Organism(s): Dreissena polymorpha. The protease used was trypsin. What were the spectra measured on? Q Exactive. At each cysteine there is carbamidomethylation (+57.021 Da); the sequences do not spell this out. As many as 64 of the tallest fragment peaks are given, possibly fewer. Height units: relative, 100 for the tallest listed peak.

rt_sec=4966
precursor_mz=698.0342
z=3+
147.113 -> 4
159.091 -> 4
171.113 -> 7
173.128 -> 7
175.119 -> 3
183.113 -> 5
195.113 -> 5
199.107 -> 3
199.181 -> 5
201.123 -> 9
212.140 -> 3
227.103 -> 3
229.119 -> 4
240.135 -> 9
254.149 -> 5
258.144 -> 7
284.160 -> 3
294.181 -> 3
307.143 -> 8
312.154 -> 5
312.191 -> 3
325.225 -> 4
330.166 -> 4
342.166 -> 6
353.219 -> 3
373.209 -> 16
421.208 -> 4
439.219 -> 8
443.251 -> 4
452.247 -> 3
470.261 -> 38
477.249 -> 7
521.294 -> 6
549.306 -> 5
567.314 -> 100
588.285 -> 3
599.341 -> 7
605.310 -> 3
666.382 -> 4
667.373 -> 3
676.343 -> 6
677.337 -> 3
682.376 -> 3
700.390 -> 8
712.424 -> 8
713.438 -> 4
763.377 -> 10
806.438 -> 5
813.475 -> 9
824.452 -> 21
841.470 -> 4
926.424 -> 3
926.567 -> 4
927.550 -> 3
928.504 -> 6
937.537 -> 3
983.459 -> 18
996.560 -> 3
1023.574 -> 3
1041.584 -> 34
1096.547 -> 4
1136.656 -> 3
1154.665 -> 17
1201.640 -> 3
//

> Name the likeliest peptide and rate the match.
- GLSLGWAPTLIGYSAQGLCK (confidence 0.99)

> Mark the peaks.
147.113 -> y1; 159.091 -> imm W; 171.113 -> b2; 240.135 -> b3-18; 258.144 -> b3; 307.143 -> y2; 330.166 -> y6-17^2; 353.219 -> b4-18; 477.249 -> y4; 588.285 -> y5-17; 605.310 -> y5; 676.343 -> y6; 763.377 -> y7; 983.459 -> y9; 996.560 -> b10; 1096.547 -> y10
Probable co-eluting peptide: LSEIKEILDIIGTVPPPEK [z=3] - 201.123 -> b2; 373.209 -> y3; 443.251 -> b4; 470.261 -> y4; 567.314 -> y5; 666.382 -> y6; 700.390 -> b6; 813.475 -> b7; 824.452 -> y8; 937.537 -> y9; 1041.584 -> b9; 1154.665 -> b10